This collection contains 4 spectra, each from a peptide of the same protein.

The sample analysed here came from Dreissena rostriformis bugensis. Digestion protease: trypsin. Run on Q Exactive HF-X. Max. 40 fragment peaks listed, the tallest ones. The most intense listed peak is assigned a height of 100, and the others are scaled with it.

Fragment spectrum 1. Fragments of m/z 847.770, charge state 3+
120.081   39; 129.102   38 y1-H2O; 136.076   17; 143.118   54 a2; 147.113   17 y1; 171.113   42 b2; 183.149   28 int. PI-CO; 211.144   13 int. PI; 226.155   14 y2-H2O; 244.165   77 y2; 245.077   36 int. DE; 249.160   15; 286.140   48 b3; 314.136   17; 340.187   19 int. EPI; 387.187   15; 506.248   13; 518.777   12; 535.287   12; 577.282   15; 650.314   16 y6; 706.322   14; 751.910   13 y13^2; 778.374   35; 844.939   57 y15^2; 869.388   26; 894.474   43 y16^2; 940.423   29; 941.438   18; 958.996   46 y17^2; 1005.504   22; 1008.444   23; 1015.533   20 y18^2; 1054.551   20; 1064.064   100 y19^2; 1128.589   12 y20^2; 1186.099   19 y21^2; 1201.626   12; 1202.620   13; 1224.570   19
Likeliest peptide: GLDEPIEVGEMRPIEIITSSMPK
Reliability: confident, 99%

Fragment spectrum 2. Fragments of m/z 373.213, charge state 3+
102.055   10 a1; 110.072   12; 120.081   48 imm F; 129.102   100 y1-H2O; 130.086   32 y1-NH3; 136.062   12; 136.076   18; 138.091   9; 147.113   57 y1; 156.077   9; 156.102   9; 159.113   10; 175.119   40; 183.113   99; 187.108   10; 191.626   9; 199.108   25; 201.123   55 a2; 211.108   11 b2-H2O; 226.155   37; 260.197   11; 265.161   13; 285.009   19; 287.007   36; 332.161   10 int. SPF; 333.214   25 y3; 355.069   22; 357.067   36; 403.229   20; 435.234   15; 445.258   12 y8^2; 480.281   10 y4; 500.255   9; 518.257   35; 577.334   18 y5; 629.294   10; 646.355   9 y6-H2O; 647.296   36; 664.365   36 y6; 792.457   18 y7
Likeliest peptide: EVPKSPFSVK
Reliability: confident, 99%

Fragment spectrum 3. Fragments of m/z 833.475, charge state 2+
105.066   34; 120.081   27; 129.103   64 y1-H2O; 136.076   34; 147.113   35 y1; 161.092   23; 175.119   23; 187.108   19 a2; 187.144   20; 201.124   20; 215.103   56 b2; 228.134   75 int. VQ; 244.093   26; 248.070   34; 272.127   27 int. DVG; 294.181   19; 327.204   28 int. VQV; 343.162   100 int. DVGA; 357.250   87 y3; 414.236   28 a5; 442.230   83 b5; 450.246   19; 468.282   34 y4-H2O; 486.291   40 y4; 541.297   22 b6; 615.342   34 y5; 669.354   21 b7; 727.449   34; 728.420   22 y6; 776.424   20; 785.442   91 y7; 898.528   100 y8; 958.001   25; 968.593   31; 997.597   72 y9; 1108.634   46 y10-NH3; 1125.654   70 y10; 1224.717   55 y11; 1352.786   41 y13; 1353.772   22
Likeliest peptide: VDVGAVQVLGLEEPIK
Reliability: confident, 99%

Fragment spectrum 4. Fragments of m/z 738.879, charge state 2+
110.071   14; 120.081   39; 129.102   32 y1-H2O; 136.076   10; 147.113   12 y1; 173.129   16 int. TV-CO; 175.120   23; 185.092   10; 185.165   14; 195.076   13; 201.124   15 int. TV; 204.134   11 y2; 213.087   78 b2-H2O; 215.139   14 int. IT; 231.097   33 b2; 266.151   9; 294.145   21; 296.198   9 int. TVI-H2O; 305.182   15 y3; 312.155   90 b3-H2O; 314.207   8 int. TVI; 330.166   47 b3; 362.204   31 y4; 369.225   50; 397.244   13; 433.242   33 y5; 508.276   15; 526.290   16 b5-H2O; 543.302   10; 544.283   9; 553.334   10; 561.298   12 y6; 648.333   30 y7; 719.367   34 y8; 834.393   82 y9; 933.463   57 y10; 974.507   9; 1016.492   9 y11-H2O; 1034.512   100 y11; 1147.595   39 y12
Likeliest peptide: ETVITVDASQAGTGK
Reliability: confident, 99%

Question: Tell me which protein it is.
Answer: Uncharacterized protein (DPMN_118122, A0A9D4JN80, Dreissena polymorpha).